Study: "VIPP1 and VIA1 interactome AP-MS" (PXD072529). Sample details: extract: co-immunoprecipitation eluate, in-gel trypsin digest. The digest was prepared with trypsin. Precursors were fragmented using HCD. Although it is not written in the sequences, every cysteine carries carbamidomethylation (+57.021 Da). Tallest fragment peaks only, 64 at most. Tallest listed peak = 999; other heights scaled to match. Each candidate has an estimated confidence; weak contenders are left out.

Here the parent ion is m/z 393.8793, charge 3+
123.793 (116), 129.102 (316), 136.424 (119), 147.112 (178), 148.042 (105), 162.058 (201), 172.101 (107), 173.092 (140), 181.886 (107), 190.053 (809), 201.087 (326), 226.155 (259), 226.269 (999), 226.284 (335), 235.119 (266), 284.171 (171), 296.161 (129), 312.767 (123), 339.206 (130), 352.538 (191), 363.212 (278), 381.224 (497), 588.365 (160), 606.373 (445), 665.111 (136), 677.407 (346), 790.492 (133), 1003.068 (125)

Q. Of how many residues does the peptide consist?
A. It has 10 residues.

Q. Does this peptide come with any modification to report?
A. Yes, the peptide bears acetylation on the N-terminus and oxidation on M1.

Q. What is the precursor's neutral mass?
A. In daltons, 1178.616, from (m/z − 1.00728) × 3.

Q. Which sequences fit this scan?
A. (+42.01)-M(+15.99)EAIAPKPHK - secure, 99%

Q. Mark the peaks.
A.
m/z 129.10: y(1)-H2O
m/z 147.11: y(1)
m/z 162.06: a(1)
m/z 173.09: internal EA-CO
m/z 190.05: b(1)
m/z 201.09: internal EA
m/z 226.16: internal PK
m/z 235.12: internal PH
m/z 284.17: y(2)
m/z 339.21: y(6)++
m/z 363.21: y(3)-H2O
m/z 381.22: y(3)
m/z 606.37: y(5)
m/z 677.41: y(6)
m/z 790.49: y(7)

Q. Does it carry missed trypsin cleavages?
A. None present.

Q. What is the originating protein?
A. Eukaryotic translation initiation factor 3 subunit H (CHLRE_16g676314v5, A8JBC8, Chlamydomonas reinhardtii), residues 1 to 10.

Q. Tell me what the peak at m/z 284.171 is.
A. m/z 284.171 corresponds to y(2), i.e. the last 2 residues (HK), charge 1+.

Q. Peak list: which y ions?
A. y1, y2, y3, y5, y6 and y7.